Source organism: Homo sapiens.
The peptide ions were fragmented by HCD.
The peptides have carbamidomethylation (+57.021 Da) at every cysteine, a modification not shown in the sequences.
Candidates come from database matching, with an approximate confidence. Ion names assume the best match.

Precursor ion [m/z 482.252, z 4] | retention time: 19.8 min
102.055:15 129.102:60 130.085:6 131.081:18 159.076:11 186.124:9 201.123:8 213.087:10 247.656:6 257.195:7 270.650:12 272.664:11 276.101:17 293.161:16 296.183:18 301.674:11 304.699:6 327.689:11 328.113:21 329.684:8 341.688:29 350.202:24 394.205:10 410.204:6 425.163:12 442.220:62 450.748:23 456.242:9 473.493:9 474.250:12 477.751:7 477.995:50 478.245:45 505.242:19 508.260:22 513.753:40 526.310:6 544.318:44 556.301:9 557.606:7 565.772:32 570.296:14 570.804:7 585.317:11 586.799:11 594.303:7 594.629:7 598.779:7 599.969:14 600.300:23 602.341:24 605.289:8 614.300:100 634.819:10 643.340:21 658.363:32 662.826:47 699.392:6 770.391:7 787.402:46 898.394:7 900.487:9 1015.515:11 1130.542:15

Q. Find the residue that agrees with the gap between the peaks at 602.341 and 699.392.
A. The separation is 97.051, consistent with proline (P) at residue mass 97.053.

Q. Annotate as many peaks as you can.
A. 544.32 -> y(5)+, 272.66 -> y(5)++, 658.36 -> y(6)+, 329.68 -> y(6)++, 787.40 -> y(7)+, 394.21 -> y(7)++, 900.49 -> y(8)+, 450.75 -> y(8)++, 1015.52 -> y(9)+, 508.26 -> y(9)++, 1130.54 -> y(10)+, 565.77 -> y(10)++, 614.30 -> y(11)++, 662.83 -> y(12)++, 442.22 -> y(12)+++, 599.97 -> y(16)+++, 257.20 -> b(2)+, 129.10 -> b(2)++, 602.34 -> b(5)+, 301.67 -> b(5)++, 699.39 -> b(6)+, 350.20 -> b(6)++, 456.24 -> b(8)++, 513.75 -> b(9)++, 570.30 -> b(10)++, 634.82 -> b(11)++, 130.09 -> y(1)-NH3+, 526.31 -> y(5)-H2O+, 605.29 -> y(11)-H2O++, 585.32 -> b(5)-NH3+, 293.16 -> b(5)-NH3++, 341.69 -> b(6)-NH3++, 505.24 -> b(9)-NH3++, 477.75 -> precursor-H2O++++, 478.00 -> precursor-NH3++++, 186.12 -> int KG, 213.09 -> int PD, 328.11 -> int PDD, 425.16 -> int PPDD, 474.25 -> int KKGC, 102.06 -> Imm-E, 478.25 -> precursor-NH3++++ iso1, 600.30 -> y(16)+++ iso1

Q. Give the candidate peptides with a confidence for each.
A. KKKGCPPDDIENPRGSK
Certainty: 99%
Other contenders: -

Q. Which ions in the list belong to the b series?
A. b2, b5, b6, b8, b9, b10 and b11.

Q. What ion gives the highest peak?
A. m/z 614.300 corresponds to y(11)++, i.e. the last 11 residues (PDDIENPRGSK), charge 2+.